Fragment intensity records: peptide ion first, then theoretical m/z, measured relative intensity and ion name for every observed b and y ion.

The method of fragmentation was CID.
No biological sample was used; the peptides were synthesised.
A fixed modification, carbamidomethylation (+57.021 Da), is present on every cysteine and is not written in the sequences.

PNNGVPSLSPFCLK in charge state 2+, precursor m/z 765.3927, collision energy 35
326.146 (0.040) [b3]
383.167 (0.040) [b4]
420.228 (0.070) [y3]
482.236 (0.170) [b5]
664.349 (0.070) [y5]
751.381 (0.080) [y6]
864.465 (0.010) [y7]
866.437 (0.020) [b9]
951.497 (0.010) [y8]
1048.550 (1.000) [y9]
1147.618 (0.020) [y10]
1204.639 (0.020) [y11]
1318.682 (0.020) [y12]

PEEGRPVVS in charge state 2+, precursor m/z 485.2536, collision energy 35
205.118 (0.030) [y2]
227.103 (0.210) [b2]
333.664 (0.010) [b6(2+)]
356.145 (0.080) [b3]
383.198 (0.330) [b7(2+)]
401.239 (0.040) [y4]
432.732 (1.000) [b8(2+)]
569.268 (0.100) [b5]
614.362 (0.170) [y6]
743.405 (0.510) [y7]
765.389 (0.120) [b7]
864.457 (0.050) [b8]
872.447 (0.140) [y8]

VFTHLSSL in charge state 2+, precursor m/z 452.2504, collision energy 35
132.102 (0.096) [y1]
219.134 (0.750) [y2]
247.144 (0.269) [b2]
306.166 (0.096) [y3]
329.182 (0.019) [y6(2+)]
343.187 (0.019) [b6(2+)]
386.703 (0.231) [b7(2+)]
402.716 (0.077) [y7(2+)]
419.250 (0.077) [y4]
485.251 (0.077) [b4]
556.309 (0.038) [y5]
598.335 (0.154) [b5]
657.357 (1.000) [y6]
685.367 (0.461) [b6]
772.399 (0.442) [b7]
804.425 (0.192) [y7]

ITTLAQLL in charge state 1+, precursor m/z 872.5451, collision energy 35
373.245 (0.030) [y3]
429.271 (0.020) [b4]
444.282 (0.020) [y4]
500.308 (0.080) [b5]
557.366 (0.030) [y5]
628.366 (0.300) [b6]
658.413 (0.080) [y6]
741.451 (1.000) [b7]
759.461 (0.050) [y7]

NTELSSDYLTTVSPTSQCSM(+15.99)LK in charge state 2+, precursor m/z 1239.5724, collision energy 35
654.295 (0.010) [y5]
869.386 (0.030) [y7]
910.379 (0.020) [b8]
1023.463 (0.040) [b9]
1067.486 (0.350) [y9]
1124.511 (0.060) [b10]
1132.027 (0.020) [y20(2+)]
1154.518 (1.000) [y10]
1225.558 (0.020) [b11]
1253.586 (0.080) [y11]
1324.627 (0.090) [b12]
1354.634 (0.210) [y12]
1411.659 (0.050) [b13]
1455.682 (0.190) [y13]
1568.766 (0.060) [y14]
1731.829 (0.030) [y15]
1824.850 (0.010) [b17]
1846.856 (0.010) [y16]
1933.888 (0.020) [y17]

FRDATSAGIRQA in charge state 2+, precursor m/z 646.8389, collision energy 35
218.114 (0.023) [y2]
304.177 (0.081) [b2]
374.215 (0.047) [y3]
375.182 (0.012) [b7(2+)]
402.222 (0.047) [y8(2+)]
403.693 (0.023) [b8(2+)]
419.204 (0.233) [b3]
437.741 (0.035) [y9(2+)]
460.235 (0.035) [b9(2+)]
487.299 (0.081) [y4]
490.241 (0.105) [b4]
495.254 (0.047) [y10(2+)]
538.286 (0.430) [b10(2+)]
544.320 (0.186) [y5]
573.305 (0.140) [y11(2+)]
591.289 (0.058) [b5]
602.315 (1.000) [b11(2+)]
615.357 (0.442) [y6]
678.321 (0.035) [b6]
702.389 (0.140) [y7]
749.358 (0.081) [b7]
803.437 (0.163) [y8]
806.379 (0.116) [b8]
874.474 (0.326) [y9]
919.463 (0.186) [b9]
989.501 (0.349) [y10]
1075.564 (0.035) [b10]

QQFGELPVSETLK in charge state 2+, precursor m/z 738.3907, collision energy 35
361.245 (0.024) [y3]
387.224 (0.122) [y7(2+)]
443.766 (0.073) [y8(2+)]
577.319 (0.122) [y5]
610.332 (0.146) [y11(2+)]
703.341 (0.049) [b6]
773.440 (1.000) [y7]
886.524 (0.439) [y8]
1015.567 (0.049) [y9]
1072.589 (0.122) [y10]
1219.657 (0.146) [y11]

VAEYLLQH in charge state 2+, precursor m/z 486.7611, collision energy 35
156.077 (0.170) [y1]
171.113 (0.350) [b2]
255.655 (0.020) [y4(2+)]
284.135 (0.150) [y2]
300.155 (0.210) [b3]
337.187 (0.010) [y5(2+)]
397.219 (0.570) [y3]
401.708 (0.150) [y6(2+)]
437.227 (0.100) [y7(2+)]
463.219 (0.200) [b4]
510.303 (0.370) [y4]
576.303 (0.260) [b5]
673.367 (0.670) [y5]
689.387 (0.130) [b6]
802.409 (1.000) [y6]
817.445 (0.140) [b7]
873.446 (0.160) [y7]

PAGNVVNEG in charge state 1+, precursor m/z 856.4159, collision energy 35
319.125 (0.022) [y3]
340.162 (0.281) [b4]
418.193 (0.034) [y4]
439.230 (0.618) [b5]
538.298 (0.966) [b6]
631.305 (0.034) [y6]
652.341 (0.405) [b7]
688.326 (0.090) [y7]
759.363 (0.056) [y8]
781.384 (1.000) [b8]

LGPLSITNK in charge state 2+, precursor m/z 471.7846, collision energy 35
171.113 (0.020) [b2]
261.156 (0.020) [y2]
268.166 (0.020) [b3]
362.203 (0.040) [y3]
381.250 (0.030) [b4]
386.732 (1.000) [y7(2+)]
415.243 (0.090) [y8(2+)]
562.320 (0.140) [y5]
581.366 (0.010) [b6]
675.404 (0.030) [y6]
772.456 (0.060) [y7]
829.478 (0.050) [y8]

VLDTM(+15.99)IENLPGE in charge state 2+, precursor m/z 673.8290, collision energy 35
302.135 (0.640) [y3]
328.187 (0.010) [b3]
415.219 (0.090) [y4]
429.234 (0.010) [b4]
529.262 (0.070) [y5]
576.270 (0.080) [b5]
658.304 (0.210) [y6]
689.354 (0.260) [b6]
771.388 (0.080) [y7]
818.396 (0.100) [b7]
918.424 (0.010) [y8]
932.439 (0.090) [b8]
1019.471 (0.020) [y9]
1045.523 (1.000) [b9]
1199.598 (0.030) [b11]

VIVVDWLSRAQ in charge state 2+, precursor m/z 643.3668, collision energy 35
213.160 (0.020) [b2]
218.114 (0.020) [y2]
312.228 (0.030) [b3]
374.215 (0.050) [y3]
411.297 (0.040) [b4]
461.247 (0.060) [y4]
487.756 (0.010) [y8(2+)]
526.324 (0.480) [b5]
534.814 (0.320) [b9(2+)]
537.291 (0.130) [y9(2+)]
570.332 (1.000) [b10(2+)]
574.331 (0.020) [y5]
593.833 (0.050) [y10(2+)]
712.403 (0.040) [b6]
760.410 (0.020) [y6]
825.487 (0.090) [b7]
875.437 (0.020) [y7]
912.519 (0.230) [b8]
974.505 (0.020) [y8]
1068.620 (0.400) [b9]
1073.574 (0.020) [y9]
1139.657 (0.290) [b10]

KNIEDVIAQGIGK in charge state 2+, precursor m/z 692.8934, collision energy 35
243.145 (0.080) [b2]
287.171 (0.020) [y6(2+)]
317.218 (0.250) [y3]
343.713 (0.020) [y7(2+)]
356.229 (0.110) [b3]
374.240 (0.020) [y4]
442.248 (0.070) [b8(2+)]
450.761 (0.040) [y9(2+)]
485.272 (0.140) [b4]
502.298 (0.020) [y5]
506.277 (0.030) [b9(2+)]
515.282 (0.040) [y10(2+)]
534.788 (0.070) [b10(2+)]
571.824 (0.030) [y11(2+)]
573.336 (0.080) [y6]
591.330 (0.120) [b11(2+)]
600.299 (0.450) [b5]
619.841 (0.070) [b12(2+)]
628.846 (0.270) [y12(2+)]
686.420 (0.140) [y7]
699.367 (0.140) [b6]
785.488 (0.460) [y8]
812.451 (0.070) [b7]
883.488 (0.060) [b8]
900.515 (0.400) [y9]
1011.547 (0.100) [b9]
1029.557 (0.340) [y10]
1068.568 (1.000) [b10]
1142.642 (0.290) [y11]
1238.674 (0.030) [b12]
1256.684 (0.620) [y12]